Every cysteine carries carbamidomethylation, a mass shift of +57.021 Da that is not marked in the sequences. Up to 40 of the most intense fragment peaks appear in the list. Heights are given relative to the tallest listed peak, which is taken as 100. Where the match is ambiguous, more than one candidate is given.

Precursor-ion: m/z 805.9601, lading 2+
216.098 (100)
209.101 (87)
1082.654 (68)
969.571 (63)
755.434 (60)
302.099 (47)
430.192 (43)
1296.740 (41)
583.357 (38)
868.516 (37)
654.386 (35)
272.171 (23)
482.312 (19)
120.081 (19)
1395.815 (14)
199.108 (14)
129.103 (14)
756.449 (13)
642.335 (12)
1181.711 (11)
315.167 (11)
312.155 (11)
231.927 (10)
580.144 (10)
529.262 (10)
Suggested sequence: SQVDVLTLTATPIPR [confident]
Mods: none | Chemical formula: C71H123N19O23 | Monoisotopic mass: 1609.9039 Da | Mass error: +1.1 ppm | Share of listed intensity explained: 74% | Order not fixed by the main ion series: S1-Q2, P12-I13, P14-R15
Explained peaks:
199.108 → TP internal
216.098 → b2+
272.171 → y2+
315.167 → b3+
430.192 → b4+
482.312 → y4+
529.262 → b5+
583.357 → y5+
642.335 → b6+
654.386 → y6+
755.434 → y7+
868.516 → y8+
969.571 → y9+
1082.654 → y10+
1181.711 → y11+
1296.740 → y12+
1395.815 → y13+

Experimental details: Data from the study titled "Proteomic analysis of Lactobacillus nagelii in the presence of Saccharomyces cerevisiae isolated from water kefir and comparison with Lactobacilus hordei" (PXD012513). Experimental condition: organism: Liquorilactobacillus hordei; strain: TMW 1.1822; material: whole culture cells; treatment: none (single culture); time: 10 hour; medium: water kefir medium. Digestion: trypsin. MS2 spectra: HCD, acquired on Q Exactive HF.